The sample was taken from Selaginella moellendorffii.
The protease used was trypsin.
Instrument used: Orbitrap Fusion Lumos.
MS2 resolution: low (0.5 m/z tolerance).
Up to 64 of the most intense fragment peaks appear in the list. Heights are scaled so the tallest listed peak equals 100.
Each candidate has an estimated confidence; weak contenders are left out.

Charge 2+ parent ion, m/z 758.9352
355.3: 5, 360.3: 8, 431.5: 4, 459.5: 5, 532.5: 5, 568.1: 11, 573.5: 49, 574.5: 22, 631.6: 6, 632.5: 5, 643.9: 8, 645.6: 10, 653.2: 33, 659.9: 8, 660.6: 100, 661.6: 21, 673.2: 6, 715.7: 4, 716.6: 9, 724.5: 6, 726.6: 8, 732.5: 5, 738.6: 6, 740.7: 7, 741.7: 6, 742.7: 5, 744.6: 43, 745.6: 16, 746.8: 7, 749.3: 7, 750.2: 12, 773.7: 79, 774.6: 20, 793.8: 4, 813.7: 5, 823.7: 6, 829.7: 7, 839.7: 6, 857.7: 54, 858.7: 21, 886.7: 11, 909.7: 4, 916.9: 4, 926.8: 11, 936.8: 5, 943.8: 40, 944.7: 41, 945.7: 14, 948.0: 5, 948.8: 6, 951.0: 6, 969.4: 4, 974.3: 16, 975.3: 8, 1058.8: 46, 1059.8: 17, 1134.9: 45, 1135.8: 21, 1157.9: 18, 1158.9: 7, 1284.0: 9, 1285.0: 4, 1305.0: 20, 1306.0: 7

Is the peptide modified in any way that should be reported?
None.

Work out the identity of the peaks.
573.5 y5, 660.6 y6, 773.7 y7, 886.7 y8, 943.8 y9, 1058.8 y10, 1157.9 y11, 1305.0 y12, 653.2 y12++, 360.3 b3, 574.5 b5, 631.6 b6, 744.6 b7, 857.7 b8, 944.7 b9, 1284.0 b12, 726.6 b7-H2O, 839.7 b8-H2O, 431.5 a4, 716.6 a7, 829.7 a8, 926.8 b9-H2O or y9-NH3, 750.2 precursor-H2O++, 661.6 y6 13C, 745.6 b7 13C, 774.6 y7 13C, 858.7 b8 13C, 945.7 b9 13C, 1059.8 y10 13C, 1158.9 y11 13C, 1285.0 b12 13C, 1306.0 y12 13C

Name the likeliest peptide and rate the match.
LVFVDGILSPELSK (confident)

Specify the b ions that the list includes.
b3, b5, b6, b7, b8, b9 and b12.

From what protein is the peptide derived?
Uncharacterized protein (SELMODRAFT_64073, D8R0R6), residues 114 to 127; it is shared, with other genes numbering 1.